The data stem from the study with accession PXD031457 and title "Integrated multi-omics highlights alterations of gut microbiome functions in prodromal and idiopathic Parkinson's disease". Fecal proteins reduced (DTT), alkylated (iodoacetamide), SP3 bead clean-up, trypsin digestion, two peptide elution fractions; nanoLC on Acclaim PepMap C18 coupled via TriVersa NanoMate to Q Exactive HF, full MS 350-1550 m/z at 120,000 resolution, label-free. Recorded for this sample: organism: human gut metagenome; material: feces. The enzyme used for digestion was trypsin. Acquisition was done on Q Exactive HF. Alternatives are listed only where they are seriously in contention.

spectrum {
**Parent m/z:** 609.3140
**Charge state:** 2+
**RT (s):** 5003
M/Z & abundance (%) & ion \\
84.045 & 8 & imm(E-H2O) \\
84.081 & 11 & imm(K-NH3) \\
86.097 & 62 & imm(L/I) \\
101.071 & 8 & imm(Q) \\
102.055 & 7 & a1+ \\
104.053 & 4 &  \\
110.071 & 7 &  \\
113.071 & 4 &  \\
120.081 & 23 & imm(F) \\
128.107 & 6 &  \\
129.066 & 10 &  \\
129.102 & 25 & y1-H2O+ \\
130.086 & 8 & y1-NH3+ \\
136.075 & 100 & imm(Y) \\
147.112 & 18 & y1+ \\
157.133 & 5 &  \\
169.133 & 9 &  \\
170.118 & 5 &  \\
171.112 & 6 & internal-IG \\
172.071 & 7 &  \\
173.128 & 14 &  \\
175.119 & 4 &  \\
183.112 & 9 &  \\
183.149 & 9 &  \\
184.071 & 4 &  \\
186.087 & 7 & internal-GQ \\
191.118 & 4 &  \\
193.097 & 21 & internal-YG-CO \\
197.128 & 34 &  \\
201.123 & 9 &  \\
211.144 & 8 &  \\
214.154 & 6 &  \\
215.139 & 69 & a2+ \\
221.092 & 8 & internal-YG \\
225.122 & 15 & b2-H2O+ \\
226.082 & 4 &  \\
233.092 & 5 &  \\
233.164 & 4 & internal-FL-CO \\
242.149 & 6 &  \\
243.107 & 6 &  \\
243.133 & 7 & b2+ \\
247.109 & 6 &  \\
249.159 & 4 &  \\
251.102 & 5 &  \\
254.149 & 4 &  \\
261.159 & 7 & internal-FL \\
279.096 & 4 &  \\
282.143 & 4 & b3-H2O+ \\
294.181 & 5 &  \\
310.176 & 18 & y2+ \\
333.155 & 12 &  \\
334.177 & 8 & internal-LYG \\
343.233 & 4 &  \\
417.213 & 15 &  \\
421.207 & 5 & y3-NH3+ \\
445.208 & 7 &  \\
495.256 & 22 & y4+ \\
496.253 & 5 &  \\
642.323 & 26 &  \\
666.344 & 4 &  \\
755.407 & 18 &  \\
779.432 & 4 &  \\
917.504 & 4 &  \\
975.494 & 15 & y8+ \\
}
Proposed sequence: EIGFLYGQYK (confidence 0.90)
Mods: none
Chemical formula: C59H84N12O16
Monoisotopic mass: 1216.6128 Da
Precursor mass error: +0.5 ppm
Bonds covered: 4 of 9
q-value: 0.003
Observed mass: 1216.613 Da
Residues the ladder does not order: E1-I2, G3-Y6, G7-Q8